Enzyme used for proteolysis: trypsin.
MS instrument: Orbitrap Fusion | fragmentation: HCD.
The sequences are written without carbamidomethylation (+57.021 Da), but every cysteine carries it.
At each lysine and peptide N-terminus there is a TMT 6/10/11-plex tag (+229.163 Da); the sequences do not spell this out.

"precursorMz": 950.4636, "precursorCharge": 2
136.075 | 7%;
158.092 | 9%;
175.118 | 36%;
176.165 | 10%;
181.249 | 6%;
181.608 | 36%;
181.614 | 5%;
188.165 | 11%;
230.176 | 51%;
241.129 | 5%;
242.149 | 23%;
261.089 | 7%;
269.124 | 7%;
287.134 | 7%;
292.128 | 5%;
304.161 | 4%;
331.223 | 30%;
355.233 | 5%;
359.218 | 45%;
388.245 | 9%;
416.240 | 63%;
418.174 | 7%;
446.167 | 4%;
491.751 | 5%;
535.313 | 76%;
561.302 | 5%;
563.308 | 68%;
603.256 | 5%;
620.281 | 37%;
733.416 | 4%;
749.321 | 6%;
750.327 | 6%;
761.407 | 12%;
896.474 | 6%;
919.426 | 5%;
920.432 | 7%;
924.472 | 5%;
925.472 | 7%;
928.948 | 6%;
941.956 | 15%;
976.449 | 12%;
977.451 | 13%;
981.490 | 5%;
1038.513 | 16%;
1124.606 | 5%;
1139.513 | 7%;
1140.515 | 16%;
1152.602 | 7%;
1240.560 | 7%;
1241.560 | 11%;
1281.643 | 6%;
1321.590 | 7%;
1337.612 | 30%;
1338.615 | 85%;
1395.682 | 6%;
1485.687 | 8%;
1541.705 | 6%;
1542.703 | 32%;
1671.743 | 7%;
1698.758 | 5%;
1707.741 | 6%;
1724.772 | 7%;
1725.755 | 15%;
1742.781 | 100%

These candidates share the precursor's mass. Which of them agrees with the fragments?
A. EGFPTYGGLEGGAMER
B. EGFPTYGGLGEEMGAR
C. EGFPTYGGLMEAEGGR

Option: A; peptide: EGFPTYGGLEGGAMER. Match counts for b and y ions: 17 for A, 15 for B and 15 for C.

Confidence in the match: confident
Marked peaks: immonium Y = 136.08, y1-NH3 = 158.09, y1 = 175.12, internal ME = 261.09, y2-NH3 = 287.13, y2 = 304.16, a1 = 331.22, b1 = 359.22, a2 = 388.25, b2 = 416.24, y3-NH3 = 418.17, a3 = 535.31, b3 = 563.31, y6-NH3 = 603.26, y6 = 620.28, y7 = 749.32, b5 = 761.41, a6 = 896.47, y9 = 919.43, b6 = 924.47, precursor-NH3++ = 941.96, y10 = 976.45, y10 iso1 = 977.45, b7 = 981.49, b8 = 1038.51, y11 = 1139.51, y12 = 1240.56, y13 = 1337.61, y15 = 1541.71